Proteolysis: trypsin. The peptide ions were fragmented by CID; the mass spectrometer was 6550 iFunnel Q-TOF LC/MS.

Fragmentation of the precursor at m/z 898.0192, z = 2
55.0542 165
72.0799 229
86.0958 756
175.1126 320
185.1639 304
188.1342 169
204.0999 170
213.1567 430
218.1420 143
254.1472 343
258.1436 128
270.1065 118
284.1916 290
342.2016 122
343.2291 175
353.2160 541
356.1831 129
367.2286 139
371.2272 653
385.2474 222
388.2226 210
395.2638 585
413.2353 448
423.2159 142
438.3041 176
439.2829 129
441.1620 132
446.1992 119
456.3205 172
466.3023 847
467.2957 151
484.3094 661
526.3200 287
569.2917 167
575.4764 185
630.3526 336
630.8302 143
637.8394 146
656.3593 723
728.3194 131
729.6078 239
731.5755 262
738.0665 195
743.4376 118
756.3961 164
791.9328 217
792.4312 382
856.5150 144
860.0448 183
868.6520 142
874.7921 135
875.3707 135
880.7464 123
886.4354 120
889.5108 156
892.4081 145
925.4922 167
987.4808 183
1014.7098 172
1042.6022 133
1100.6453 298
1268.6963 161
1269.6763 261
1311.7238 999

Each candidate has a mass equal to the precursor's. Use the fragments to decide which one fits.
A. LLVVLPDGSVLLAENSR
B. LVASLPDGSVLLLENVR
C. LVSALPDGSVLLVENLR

It is B, LVASLPDGSVLLLENVR. Compare the matched b and y ions: 0 for A, 11 for B and 9 for C.

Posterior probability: 99%
Peak identities:
- 1311.7238: y12
- 466.3023: b5-H2O
- 86.0958: imm. L/I
- 656.3593: y12²⁺
- 484.3094: b5
- 371.2272: b4
- 353.2160: b4-H2O
- 213.1567: b2
- 792.4312: y15²⁺ M+1
- 630.3526: y5
- 185.1639: a2
- 284.1916: b3
- 72.0799: imm. V
- 791.9328: y15²⁺
- 388.2226: y3
- 343.2291: a4
- 889.5108: prec-NH3²⁺
- 856.5150: y7
- 1042.6022: y9
- 258.1436: internal VAS
- 270.1065: internal PDG
- 743.4376: y6